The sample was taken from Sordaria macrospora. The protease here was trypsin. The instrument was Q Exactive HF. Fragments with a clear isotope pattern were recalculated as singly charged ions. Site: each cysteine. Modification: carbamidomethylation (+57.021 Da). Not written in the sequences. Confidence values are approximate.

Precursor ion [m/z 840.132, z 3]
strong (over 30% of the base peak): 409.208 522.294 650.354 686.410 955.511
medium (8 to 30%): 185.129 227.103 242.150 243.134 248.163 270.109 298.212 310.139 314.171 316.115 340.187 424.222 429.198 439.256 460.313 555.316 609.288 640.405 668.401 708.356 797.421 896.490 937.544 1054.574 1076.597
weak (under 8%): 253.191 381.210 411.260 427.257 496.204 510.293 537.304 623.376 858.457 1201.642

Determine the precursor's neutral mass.
Neutral mass: 2517.374 Da; formula: (m/z − 1.00728) × 3.

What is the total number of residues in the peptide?
Residues: 24.

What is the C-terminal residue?
Lysine, symbol K.

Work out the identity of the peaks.
955.511: y9
686.410: y6
650.354: internal-PPDVIQ
522.294: internal-PPDVI
409.208: internal-PPDV
668.401: b7
555.316: b6
340.187: internal-PEL
439.256: internal-PELV
310.139: internal-PPD
609.288: internal-PGDPEL
270.109: internal-PGD
185.129: b2
242.150: internal-IQ
248.163: y2
314.171: internal-LEA
1076.597: b11
227.103: internal-PE
640.405: a7
298.212: b3
460.313: y4
243.134: internal-LE
1054.574: y10
427.257: b4
537.304: b6-H2O
496.204: internal-PGDPE
1201.642: y11
858.457: y8

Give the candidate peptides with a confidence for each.
ALLEAGLPPDVIQFVPGDPELVTK
Confidence in the match: confident

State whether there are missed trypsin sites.
Count: 0.

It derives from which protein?
Multifunctional fusion protein (SMACR_02805, A0A8S9A1V2), residues 278 to 301.

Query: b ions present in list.
b2, b3, b4, b6, b7 and b11.